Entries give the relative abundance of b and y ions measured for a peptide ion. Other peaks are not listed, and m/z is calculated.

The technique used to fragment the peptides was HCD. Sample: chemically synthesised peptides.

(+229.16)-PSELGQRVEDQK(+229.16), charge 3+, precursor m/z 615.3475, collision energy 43
#1 376.276; 100 = y1
#2 414.255; 25 = b2
#3 499.285; 9 = b7²⁺
#4 504.334; 92 = y2
#5 543.298; 86 = b3
#6 613.341; 12 = b9²⁺
#7 619.361; 28 = y3
#8 651.372; 11 = y9²⁺
#9 656.382; 40 = b4
#10 670.854; 41 = b10²⁺
#11 713.403; 18 = b5
#12 748.404; 27 = y4
#13 759.410; 7 = y11²⁺
#14 841.462; 17 = b6
#15 847.472; 16 = y5

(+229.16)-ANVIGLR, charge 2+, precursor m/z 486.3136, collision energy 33
#1 175.119; 100 = y1
#2 288.203; 3 = y2
#3 301.207; 16 = b1
#4 345.224; 8 = y3
#5 415.250; 20 = b2
#6 458.309; 11 = y4
#7 514.319; 62 = b3
#8 557.377; 6 = y5
#9 627.403; 39 = b4
#10 671.420; 17 = y6
#11 684.424; 71 = b5
#12 797.508; 27 = b6

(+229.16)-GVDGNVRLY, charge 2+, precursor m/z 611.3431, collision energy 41
#1 182.081; 8 = y1
#2 287.192; 14 = b1
#3 295.165; 5 = y2
#4 386.260; 17 = b2
#5 451.266; 7 = y3
#6 464.264; 23 = b7²⁺
#7 501.287; 56 = b3
#8 550.335; 9 = y4
#9 558.308; 31 = b4
#10 664.378; 3 = y5
#11 672.351; 99 = b5
#12 721.399; 100 = y6
#13 771.420; 26 = b6
#14 836.426; 11 = y7
#15 935.495; 4 = y8

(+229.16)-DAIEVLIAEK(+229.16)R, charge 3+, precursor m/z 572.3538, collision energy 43
#1 175.119; 43 = y1
#2 266.692; 50 = y2²⁺
#3 331.213; 1 = y3²⁺
#4 345.197; 41 = b1
#5 366.732; 4 = y4²⁺
#6 416.234; 45 = b2
#7 423.274; 6 = y5²⁺
#8 479.816; 6 = y6²⁺
#9 529.318; 42 = b3
#10 532.377; 17 = y2
#11 593.871; 6 = y8²⁺
#12 650.414; 4 = y9²⁺
#13 658.361; 100 = b4
#14 661.419; 4 = y3
#15 685.932; 12 = y10²⁺
#16 732.457; 17 = y4
#17 757.429; 56 = b5
#18 770.971; 10 = b10²⁺
#19 845.541; 12 = y5
#20 870.513; 21 = b6
#21 958.625; 11 = y6
#22 983.597; 4 = b7
#23 1054.635; 3 = b8
#24 1057.693; 5 = y7
#25 1183.677; 2 = b9
#26 1186.736; 5 = y8

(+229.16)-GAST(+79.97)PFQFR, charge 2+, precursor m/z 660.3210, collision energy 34
#1 175.119; 27 = y1
#2 287.192; 10 = b1
#3 322.187; 13 = y2
#4 358.229; 16 = b2
#5 445.261; 7 = b3
#6 450.246; 7 = y3
#7 597.314; 4 = y4
#8 626.275; 4 = b4
#9 694.367; 100 = y5
#10 870.396; 2 = b6
#11 998.455; 2 = b7

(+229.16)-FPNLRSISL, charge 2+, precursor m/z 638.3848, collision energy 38
#1 132.102; 6 = y1
#2 219.134; 25 = y2
#3 332.218; 1 = y3
#4 377.239; 94 = b1
#5 429.263; 33 = b5²⁺
#6 450.269; 8 = y8²⁺
#7 472.779; 17 = b6²⁺
#8 474.291; 2 = b2
#9 529.321; 12 = b7²⁺
#10 572.837; 22 = b8²⁺
#11 575.351; 6 = y5
#12 588.334; 30 = b3
#13 688.435; 5 = y6
#14 701.418; 16 = b4
#15 802.478; 4 = y7
#16 857.519; 1 = b5
#17 899.531; 100 = y8

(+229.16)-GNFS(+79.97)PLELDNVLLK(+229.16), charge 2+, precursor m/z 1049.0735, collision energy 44
#1 287.192; 41 = b1
#2 376.276; 100 = y1
#3 401.235; 83 = b2
#4 489.360; 54 = y2
#5 548.303; 32 = b3
#6 602.444; 46 = y3
#7 701.512; 7 = y4
#8 815.555; 19 = y5
#9 930.582; 8 = y6

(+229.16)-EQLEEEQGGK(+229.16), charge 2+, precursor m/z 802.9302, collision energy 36
#1 359.213; 87 = b1
#2 376.276; 40 = y1
#3 487.271; 89 = b2
#4 490.319; 90 = y3
#5 600.355; 77 = b3
#6 618.377; 80 = y4
#7 729.398; 74 = b4
#8 747.420; 65 = y5
#9 858.441; 90 = b5
#10 987.483; 100 = b6
#11 1005.505; 89 = y7
#12 1115.542; 49 = b7
#13 1118.589; 43 = y8
#14 1229.585; 45 = b9
#15 1246.648; 55 = y9

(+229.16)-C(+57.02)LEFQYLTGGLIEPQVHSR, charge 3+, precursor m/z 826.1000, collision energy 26
#1 262.151; 8 = y2
#2 362.198; 33 = y6²⁺
#3 390.201; 17 = b1
#4 399.210; 17 = y3
#5 483.262; 17 = y8²⁺
#6 596.825; 17 = y11²⁺
#7 632.328; 33 = b3
#8 647.349; 25 = y12²⁺
#9 703.891; 8 = y13²⁺
#10 723.390; 100 = y6
#11 779.396; 17 = b4
#12 852.432; 75 = y7
#13 907.455; 67 = b5
#14 965.516; 58 = y8
#15 1070.518; 42 = b6
#16 1078.600; 8 = y9
#17 1135.622; 17 = y10
#18 1183.602; 17 = b7
#19 1192.643; 33 = y11
#20 1293.691; 25 = y12
#21 1398.693; 8 = b10

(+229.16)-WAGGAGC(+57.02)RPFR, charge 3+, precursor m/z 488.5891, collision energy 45
#1 175.119; 100 = y1
#2 210.124; 3 = y3²⁺
#3 288.174; 1 = y4²⁺
#4 322.187; 16 = y2
#5 396.700; 2 = y6²⁺
#6 416.250; 40 = b1
#7 419.240; 84 = y3
#8 432.219; 1 = y7²⁺
#9 460.730; 3 = y8²⁺
#10 487.287; 32 = b2
#11 489.240; 6 = y9²⁺
#12 523.264; 5 = b8²⁺
#13 524.759; 12 = y10²⁺
#14 544.308; 44 = b3
#15 601.330; 80 = b4
#16 672.367; 15 = b5
#17 729.388; 11 = b6
#18 792.393; 2 = y6
#19 863.430; 2 = y7
#20 889.419; 3 = b7
#21 977.473; 4 = y9
#22 1048.510; 5 = y10

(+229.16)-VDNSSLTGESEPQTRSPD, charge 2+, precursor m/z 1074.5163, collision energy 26
#1 231.098; 8 = y2
#2 318.130; 7 = y3
#3 329.239; 29 = b1
#4 444.266; 96 = b2
#5 474.231; 7 = y4
#6 558.308; 11 = b3
#7 575.278; 8 = y5
#8 645.341; 11 = b4
#9 732.373; 12 = b5
#10 800.390; 100 = y7
#11 845.457; 21 = b6
#12 915.955; 45 = b15²⁺
#13 946.504; 18 = b7
#14 959.471; 66 = b16²⁺
#15 1003.526; 4 = b8
#16 1007.998; 11 = b17²⁺
#17 1016.464; 32 = y9
#18 1132.568; 31 = b9
#19 1145.507; 3 = y10
#20 1202.528; 15 = y11
#21 1219.600; 8 = b10
#22 1303.576; 13 = y12
#23 1348.643; 50 = b11
#24 1416.660; 4 = y13
#25 1503.692; 4 = y14
#26 1573.754; 4 = b13
#27 1590.724; 5 = y15
#28 1704.767; 20 = y16
#29 1819.794; 4 = y17

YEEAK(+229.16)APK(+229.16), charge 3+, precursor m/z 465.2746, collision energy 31
#1 237.168; 11 = y2²⁺
#2 293.113; 30 = b2
#3 376.276; 19 = y1
#4 422.156; 6 = b3
#5 425.729; 4 = b5²⁺
#6 451.315; 21 = y4²⁺
#7 461.248; 1 = b6²⁺
#8 473.328; 100 = y2
#9 486.834; 34 = y5²⁺
#10 493.193; 1 = b4
#11 544.366; 20 = y3
#12 551.355; 81 = y6²⁺
#13 615.877; 26 = y7²⁺
#14 850.451; 2 = b5
#15 921.488; 1 = b6

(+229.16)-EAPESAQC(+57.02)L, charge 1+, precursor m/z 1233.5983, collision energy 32
#1 292.133; 9 = y2
#2 359.213; 67 = b1
#3 420.191; 7 = y3
#4 430.250; 100 = b2
#5 527.303; 9 = b3
#6 578.260; 2 = y5
#7 656.345; 47 = b4
#8 743.377; 47 = b5
#9 804.356; 36 = y7
#10 814.414; 45 = b6
#11 875.393; 14 = y8
#12 942.473; 41 = b7
#13 1102.504; 15 = b8